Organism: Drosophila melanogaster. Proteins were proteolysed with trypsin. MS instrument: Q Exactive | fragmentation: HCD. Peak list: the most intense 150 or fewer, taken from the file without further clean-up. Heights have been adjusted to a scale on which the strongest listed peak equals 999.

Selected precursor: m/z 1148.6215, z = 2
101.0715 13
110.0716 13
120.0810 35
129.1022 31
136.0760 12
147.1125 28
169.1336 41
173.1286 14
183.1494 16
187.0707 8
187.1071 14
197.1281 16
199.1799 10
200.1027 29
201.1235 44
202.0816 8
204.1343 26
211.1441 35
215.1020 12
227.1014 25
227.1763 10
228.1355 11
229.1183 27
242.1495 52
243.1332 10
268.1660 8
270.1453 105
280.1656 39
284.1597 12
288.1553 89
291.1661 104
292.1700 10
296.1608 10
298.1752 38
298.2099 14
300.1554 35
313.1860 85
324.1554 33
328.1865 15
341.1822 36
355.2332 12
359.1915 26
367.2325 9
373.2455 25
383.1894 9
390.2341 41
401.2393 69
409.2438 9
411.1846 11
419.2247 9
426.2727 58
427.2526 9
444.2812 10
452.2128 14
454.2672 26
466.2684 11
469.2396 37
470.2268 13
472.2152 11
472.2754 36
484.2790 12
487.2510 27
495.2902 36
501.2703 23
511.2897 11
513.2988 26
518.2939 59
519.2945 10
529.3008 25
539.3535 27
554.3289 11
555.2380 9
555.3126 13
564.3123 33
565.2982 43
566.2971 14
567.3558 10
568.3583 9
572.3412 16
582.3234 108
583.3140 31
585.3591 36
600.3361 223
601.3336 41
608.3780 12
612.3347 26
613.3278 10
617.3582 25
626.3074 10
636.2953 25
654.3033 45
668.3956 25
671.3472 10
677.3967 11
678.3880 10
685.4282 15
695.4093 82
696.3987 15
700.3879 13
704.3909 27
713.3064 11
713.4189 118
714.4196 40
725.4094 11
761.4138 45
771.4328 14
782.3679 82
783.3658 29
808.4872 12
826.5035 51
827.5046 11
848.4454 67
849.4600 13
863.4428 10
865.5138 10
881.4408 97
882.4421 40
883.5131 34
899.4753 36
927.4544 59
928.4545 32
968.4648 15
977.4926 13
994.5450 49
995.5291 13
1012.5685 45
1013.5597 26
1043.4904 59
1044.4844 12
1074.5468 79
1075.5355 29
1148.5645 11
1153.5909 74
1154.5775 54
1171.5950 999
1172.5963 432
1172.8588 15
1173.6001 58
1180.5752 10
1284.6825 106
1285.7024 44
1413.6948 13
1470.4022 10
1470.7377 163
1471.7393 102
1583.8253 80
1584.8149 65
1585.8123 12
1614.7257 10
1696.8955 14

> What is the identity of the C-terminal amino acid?
Residue: lysine (K).

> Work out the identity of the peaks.
  101.0715 immonium Q
  129.1022 y1-H2O
  147.1125 y1
  173.1286 SL-CO internal
  183.1494 LP-CO internal
  187.0707 GE internal
  187.1071 y2-NH3
  199.1799 LI-CO internal
  200.1027 QA internal
  201.1235 SL internal
  204.1343 y2
  211.1441 LP internal
  227.1014 PE internal
  227.1763 LI internal
  228.1355 VQ internal
  242.1495 IQ internal
  243.1332 EL internal
  270.1453 b3-H2O
  288.1553 b3
  291.1661 y3
  292.1700 y3 13C
  298.2099 AIL internal
  300.1554 LGE internal
  313.1860 IQA internal
  324.1554 PPE internal
  355.2332 LIQ internal
  373.2455 a4
  390.2341 y4
  401.2393 b4
  411.1846 PPES internal
  426.2727 LIQA internal
  501.2703 y5-NH3
  511.2897 b5-H2O
  518.2939 y5
  519.2945 y5 13C
  529.3008 b5
  555.2380 PPESGS internal
  572.3412 a6
  582.3234 b6-H2O
  583.3140 b6-NH3
  600.3361 b6
  617.3582 y6
  685.4282 a7
  695.4093 b7-H2O
  696.3987 b7-NH3
  704.3909 y7
  713.4189 b7
  714.4196 b7 13C
  761.4138 y8
  808.4872 b8-H2O
  826.5035 b8
  827.5046 b8 13C
  848.4454 y9
  865.5138 b9-H2O
  977.4926 y10
  994.5450 b10-H2O
  995.5291 b10-NH3
  1012.5685 b10
  1074.5468 y11
  1153.5909 y12-H2O
  1154.5775 y12-NH3
  1171.5950 y12
  1172.5963 y12 13C
  1173.6001 y12 13C2
  1284.6825 y13
  1470.7377 y15
  1471.7393 y15 13C
  1583.8253 y16
  1696.8955 y17

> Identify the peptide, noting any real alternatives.
SSLIQAILGELPPESGSVQVSGK
Match probability: 99%

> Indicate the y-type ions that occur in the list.
y1, y2, y3, y4, y5, y6, y7, y8, y9, y10, y11, y12, y13, y15, y16 and y17.

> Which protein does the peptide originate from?
Uncharacterized protein, isoform C (CG10441, X2JAE9), residues 382 to 404 (other genes whose proteins hold it: 1).